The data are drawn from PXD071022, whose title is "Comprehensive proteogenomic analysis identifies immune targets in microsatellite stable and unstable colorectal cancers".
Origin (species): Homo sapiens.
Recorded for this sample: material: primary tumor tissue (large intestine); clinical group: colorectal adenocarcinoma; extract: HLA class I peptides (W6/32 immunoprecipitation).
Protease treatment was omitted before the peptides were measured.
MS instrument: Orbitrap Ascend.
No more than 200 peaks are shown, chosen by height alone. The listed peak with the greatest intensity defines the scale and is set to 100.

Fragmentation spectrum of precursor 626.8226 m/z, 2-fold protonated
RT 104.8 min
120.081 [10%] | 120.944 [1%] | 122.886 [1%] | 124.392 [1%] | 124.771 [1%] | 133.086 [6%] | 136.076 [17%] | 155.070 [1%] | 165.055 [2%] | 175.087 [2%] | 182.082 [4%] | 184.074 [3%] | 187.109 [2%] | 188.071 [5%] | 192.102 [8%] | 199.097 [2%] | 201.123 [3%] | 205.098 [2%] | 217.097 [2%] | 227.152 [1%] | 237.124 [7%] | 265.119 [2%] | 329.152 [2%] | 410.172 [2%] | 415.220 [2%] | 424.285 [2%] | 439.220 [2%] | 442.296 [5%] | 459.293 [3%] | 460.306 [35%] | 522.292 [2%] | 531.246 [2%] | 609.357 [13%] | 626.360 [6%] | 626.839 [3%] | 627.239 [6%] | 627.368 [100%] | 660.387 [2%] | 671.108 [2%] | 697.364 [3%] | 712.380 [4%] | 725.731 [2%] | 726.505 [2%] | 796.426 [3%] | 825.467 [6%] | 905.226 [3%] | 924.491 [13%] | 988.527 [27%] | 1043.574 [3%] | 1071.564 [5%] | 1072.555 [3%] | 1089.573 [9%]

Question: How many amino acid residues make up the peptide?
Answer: 9 residues in total.

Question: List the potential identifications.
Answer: YTYLRINFY
Estimated confidence: 99%

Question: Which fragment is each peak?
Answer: 988.527 [y7], 136.076 [Y immonium], 924.491 [b7], 120.081 [F immonium], 1089.573 [y8], 237.124 [a2], 825.467 [y6], 1071.564 [b8], 712.380 [y5], 182.082 [y1], 1072.555 [y8-NH3], 697.364 [b5], 1043.574 [a8], 265.119 [b2], 410.172 [b3-H2O], 329.152 [y2]